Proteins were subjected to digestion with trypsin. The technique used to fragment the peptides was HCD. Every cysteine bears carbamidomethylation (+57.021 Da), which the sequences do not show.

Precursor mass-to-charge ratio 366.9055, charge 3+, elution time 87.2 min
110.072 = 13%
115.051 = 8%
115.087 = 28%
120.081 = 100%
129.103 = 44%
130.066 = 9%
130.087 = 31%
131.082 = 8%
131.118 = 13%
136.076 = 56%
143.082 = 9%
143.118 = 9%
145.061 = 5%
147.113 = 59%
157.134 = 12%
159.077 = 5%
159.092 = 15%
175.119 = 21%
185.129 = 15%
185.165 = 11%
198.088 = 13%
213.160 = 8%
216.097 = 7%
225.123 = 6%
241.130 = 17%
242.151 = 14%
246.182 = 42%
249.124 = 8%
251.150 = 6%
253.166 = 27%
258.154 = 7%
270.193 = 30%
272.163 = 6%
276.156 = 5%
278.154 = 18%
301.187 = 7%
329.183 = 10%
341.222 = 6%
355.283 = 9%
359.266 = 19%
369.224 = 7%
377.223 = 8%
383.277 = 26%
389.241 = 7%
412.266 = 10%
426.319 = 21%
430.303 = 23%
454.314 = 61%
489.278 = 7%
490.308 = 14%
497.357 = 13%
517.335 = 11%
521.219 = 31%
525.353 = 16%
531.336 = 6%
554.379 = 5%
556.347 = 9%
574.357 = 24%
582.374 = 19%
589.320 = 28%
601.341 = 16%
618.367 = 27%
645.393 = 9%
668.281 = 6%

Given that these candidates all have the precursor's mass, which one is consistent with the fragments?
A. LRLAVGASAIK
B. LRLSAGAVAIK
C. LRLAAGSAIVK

Answer C: LRLAAGSAIVK. Matched b and y ions: 6 for A, 4 for B and 12 for C.

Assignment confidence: 99%
Fragment ions: 147.113 -> y1 +K | 246.182 -> y2 +V | 359.266 -> y3 +I | 430.303 -> y4 +A | 517.335 -> y5 +S | 574.357 -> y6 +G | 645.393 -> y7 +A | 270.193 -> b2 +LR | 383.277 -> b3 +L | 454.314 -> b4 +A | 525.353 -> b5 +A | 582.374 -> b6 +G | 129.103 -> y1-H2O | 130.087 -> y1-NH3 | 556.347 -> y6-H2O | 253.166 -> b2-NH3 | 355.283 -> a3 | 426.319 -> a4 | 497.357 -> a5 | 554.379 -> a6 | 198.088 -> int. AGS-H2O | 216.097 -> int. AGS | 272.163 -> int. SAI | 329.183 -> int. GSAI | 412.266 -> int. RLAA